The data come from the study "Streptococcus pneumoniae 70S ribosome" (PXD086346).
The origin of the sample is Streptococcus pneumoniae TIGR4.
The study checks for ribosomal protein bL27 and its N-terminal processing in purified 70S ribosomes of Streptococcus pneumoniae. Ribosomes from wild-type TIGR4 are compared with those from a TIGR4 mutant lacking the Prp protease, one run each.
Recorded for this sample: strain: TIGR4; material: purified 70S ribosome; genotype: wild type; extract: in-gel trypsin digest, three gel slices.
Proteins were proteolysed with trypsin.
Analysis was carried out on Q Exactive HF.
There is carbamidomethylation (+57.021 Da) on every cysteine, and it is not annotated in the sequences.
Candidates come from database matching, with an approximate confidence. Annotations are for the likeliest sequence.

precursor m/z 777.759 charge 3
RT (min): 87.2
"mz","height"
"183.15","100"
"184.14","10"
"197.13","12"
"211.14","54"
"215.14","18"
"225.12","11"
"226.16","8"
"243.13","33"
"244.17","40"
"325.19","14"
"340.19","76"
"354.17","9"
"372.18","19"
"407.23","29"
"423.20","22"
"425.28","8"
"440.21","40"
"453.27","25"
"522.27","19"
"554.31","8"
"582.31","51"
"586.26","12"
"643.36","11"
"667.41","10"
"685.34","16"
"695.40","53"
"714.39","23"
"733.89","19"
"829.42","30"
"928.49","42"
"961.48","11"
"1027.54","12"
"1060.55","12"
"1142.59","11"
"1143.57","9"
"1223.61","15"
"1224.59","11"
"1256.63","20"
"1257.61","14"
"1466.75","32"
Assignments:
244.17	y2
407.23	y3
643.36	y5
714.39	y6
829.42	y7
928.49	y8
1027.54	y9
1142.59	y10
1256.63	y11
1466.75	y13
733.89	y13(2+)
325.19	internal PLN
340.19	internal PIE
354.17	internal EIE-H2O
372.18	internal EIE
423.20	internal VDAH
440.21	internal PLND
453.27	internal PIEI
582.31	internal PIEIE
695.40	internal PIEIEL
Proposed peptide: AVPIEIELPLNDVVDAHVYPK (0.99)
Mods: none | Chemical formula: C108H171N25O32 | Monoisotopic mass: 2330.2522 Da | Backbone bonds with an ion: 10 of 20 | Protein match: Cell wall surface anchor family protein (SP_0463, A0A0H2UNM7) | Location: 163-183 | Neutral mass: 2330.255 Da | Order taken from the database: A1-L8, P9-L10, H17-V18, P20-K21